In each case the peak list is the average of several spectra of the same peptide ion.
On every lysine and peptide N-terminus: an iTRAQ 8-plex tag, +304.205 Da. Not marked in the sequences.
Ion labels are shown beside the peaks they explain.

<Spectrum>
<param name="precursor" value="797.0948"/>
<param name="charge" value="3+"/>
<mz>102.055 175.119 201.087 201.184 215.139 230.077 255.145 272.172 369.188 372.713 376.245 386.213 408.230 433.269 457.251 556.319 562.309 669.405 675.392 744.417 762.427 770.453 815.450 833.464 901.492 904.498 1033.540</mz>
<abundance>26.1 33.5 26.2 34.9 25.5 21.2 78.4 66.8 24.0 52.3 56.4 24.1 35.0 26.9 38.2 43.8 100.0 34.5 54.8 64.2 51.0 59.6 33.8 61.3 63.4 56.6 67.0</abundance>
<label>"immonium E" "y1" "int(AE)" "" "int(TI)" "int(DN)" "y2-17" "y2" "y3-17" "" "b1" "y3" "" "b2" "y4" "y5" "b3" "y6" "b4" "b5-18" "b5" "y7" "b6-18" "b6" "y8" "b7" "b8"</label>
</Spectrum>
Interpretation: AGELSAAEIDNLMTIVANPR, 0.99
Share of listed intensity explained: 90%
Cleavages seen: 16 of 19
Organism: Arabidopsis thaliana

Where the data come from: Organism: Arabidopsis thaliana. Peptide fragmentation: HCD.